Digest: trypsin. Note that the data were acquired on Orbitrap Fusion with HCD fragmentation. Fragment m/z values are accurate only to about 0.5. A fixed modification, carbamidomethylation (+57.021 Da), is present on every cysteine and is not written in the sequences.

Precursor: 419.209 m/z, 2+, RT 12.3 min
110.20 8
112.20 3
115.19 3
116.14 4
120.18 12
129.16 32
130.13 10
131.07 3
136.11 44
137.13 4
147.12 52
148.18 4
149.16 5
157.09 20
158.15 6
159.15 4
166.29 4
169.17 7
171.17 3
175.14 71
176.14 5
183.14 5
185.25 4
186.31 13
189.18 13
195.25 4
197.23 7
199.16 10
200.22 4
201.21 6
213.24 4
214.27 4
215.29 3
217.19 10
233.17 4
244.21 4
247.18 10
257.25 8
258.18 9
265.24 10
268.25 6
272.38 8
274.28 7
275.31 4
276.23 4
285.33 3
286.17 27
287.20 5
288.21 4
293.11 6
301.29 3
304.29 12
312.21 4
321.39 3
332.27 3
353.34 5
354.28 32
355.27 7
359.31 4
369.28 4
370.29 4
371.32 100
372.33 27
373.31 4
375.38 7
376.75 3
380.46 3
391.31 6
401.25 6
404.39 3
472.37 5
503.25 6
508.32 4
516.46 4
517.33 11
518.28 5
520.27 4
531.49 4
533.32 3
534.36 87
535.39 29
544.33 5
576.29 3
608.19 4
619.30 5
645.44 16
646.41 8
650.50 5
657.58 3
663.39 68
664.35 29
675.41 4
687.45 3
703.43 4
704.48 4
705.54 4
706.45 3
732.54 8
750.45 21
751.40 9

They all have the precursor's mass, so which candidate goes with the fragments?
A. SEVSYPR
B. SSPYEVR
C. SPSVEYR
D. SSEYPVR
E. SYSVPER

SSEYPVR, labeled D. How many b and y ions match? 6 for A, 7 for B, 7 for C, 9 for D and 7 for E.

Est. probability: 99%
Peak labels: y2 = 274.28; y3 = 371.32; y4 = 534.36; y5 = 663.39; y6 = 750.45; b3 = 304.29; y2-NH3 = 257.25; y3-H2O = 353.34; y3-NH3 = 354.28; y4-NH3 = 517.33; b2-H2O = 157.09; b3-H2O = 286.17; a2 = 147.12; a3 = 276.23; y1 or b2 = 175.14; y5-H2O or b6-H2O = 645.44; immonium Y = 136.11; y3-NH3 iso1 = 355.27; y3 iso1 = 372.33; y4-NH3 iso1 = 518.28; y4 iso1 = 535.39; y5 iso1 = 664.35; y6 iso1 = 751.40